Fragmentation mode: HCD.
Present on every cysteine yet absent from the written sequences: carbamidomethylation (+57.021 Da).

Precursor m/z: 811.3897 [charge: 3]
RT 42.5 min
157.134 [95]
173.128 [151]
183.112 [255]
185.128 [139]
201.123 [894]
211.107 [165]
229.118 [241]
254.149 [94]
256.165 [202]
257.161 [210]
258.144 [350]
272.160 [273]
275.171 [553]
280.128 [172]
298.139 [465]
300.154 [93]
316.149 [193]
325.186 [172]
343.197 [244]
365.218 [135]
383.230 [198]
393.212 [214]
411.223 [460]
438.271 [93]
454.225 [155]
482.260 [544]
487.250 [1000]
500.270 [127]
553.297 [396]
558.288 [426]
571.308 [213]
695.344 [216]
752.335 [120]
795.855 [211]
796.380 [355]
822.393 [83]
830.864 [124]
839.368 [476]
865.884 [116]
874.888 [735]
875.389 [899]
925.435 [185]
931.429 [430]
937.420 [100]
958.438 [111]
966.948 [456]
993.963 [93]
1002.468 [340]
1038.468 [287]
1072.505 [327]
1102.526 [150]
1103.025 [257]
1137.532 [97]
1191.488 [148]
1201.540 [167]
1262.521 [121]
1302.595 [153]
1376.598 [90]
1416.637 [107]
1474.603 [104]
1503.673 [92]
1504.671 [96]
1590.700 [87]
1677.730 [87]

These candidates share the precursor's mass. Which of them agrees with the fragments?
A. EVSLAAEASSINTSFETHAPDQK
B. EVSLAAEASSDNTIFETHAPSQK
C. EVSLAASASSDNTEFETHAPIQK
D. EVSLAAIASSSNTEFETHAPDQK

Best fit: D

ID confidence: secure
Peak identities:
| m/z | ion |
|---|---|
| 487.25 | y4 |
| 875.39 | y16^2 iso1 |
| 201.12 | a2 |
| 874.89 | y16^2 |
| 275.17 | y2 |
| 482.26 | b5-H2O |
| 839.37 | y15^2 |
| 298.14 | b3-H2O |
| 411.22 | b4-H2O |
| 966.95 | y18^2 |
| 931.43 | y17^2 |
| 558.29 | y5 |
| 553.30 | b6-H2O |
| 258.14 | y2-NH3 |
| 1002.47 | y19^2 |
| 1072.51 | y9 |
| 272.16 | internal SLA |
| 1103.03 | y21^2 iso1 |
| 343.20 | internal SLAA |
| 229.12 | b2 |
| 695.34 | y6 |
| 571.31 | b6 |
| 795.86 | y14^2 |
| 257.16 | y2-H2O |
| 256.17 | internal LAA |
| 316.15 | b3 |
| 925.44 | y8 |
| 1201.54 | y10 |
| 211.11 | b2-H2O |
| 1302.60 | y11 |
| 1102.53 | y21^2 |
| 185.13 | internal LA |
| 500.27 | b5 |
| 830.86 | y15-NH3^2 |
| 752.34 | y13^2 |
| 865.88 | y16-H2O^2 |
| 958.44 | y18-NH3^2 |
| 1416.64 | y12 |
| 1504.67 | y13 iso1 |
| 157.13 | internal LA-CO |
| 254.15 | internal SLA-H2O |
| 993.96 | y19-NH3^2 |
| 1503.67 | y13 |
| 1677.73 | y15 |
| 1590.70 | y14 |